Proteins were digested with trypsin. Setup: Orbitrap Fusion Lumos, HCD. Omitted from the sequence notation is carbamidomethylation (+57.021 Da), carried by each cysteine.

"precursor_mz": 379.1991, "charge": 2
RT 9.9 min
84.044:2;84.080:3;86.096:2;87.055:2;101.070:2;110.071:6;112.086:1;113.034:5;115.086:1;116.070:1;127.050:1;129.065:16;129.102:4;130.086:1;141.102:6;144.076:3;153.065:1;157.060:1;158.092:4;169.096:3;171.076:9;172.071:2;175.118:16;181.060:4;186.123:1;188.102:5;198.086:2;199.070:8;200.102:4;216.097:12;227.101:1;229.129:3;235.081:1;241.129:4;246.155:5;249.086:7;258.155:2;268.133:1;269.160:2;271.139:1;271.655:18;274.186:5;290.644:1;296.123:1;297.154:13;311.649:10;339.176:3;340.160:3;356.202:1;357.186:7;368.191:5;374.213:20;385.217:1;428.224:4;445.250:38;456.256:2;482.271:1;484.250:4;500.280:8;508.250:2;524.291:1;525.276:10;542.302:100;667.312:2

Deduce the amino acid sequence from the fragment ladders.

From precursor m/z 379.1991 and charge 2+, the neutral mass comes to 756.384 Da.

In the y series, reading runs from the C-terminus and begins at water plus a proton (19.018):
y1 175.118: +156.100 = R
y2 246.155: +71.037 = A
y3 374.213: +128.058 = Q
y4 445.250: +71.037 = A
y5 542.302: +97.052 = P
Beyond the last y ion, up to the whole peptide (MH+): 215.09 = possibly N + T, or Q + S (order not shown)

Combined: [215.09]PAQAR. These steps give only the mass of each gap.

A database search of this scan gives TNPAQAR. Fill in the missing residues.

TN weighs 215.091, for the gap of 215.09.
The peptide's calculated mass is 756.388 Da.

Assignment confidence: secure, 99%
Identified fragments:
* 542.302 = y5+
* 445.250 = y4+
* 374.213 = y3+
* 271.655 = y5++
* 175.118 = y1+
* 297.154 = internal PAQ
* 216.097 = b2+
* 525.276 = y5-NH3+
* 199.070 = b2-NH3+
* 357.186 = y3-NH3+
* 141.102 = internal PA-CO
* 246.155 = y2+
* 188.102 = a2+
* 368.191 = internal PAQA
* 158.092 = y1-NH3+
* 428.224 = y4-NH3+
* 200.102 = internal AQ
* 229.129 = y2-NH3+
* 169.096 = internal PA
* 198.086 = b2-H2O+
* 101.070 = imm. Q
* 87.055 = imm. N
* 84.044 = imm. Q-NH3
* 356.202 = y3-H2O+
* 271.139 = internal AQA
* 112.086 = imm. R-NH3
* 296.123 = b3-NH3+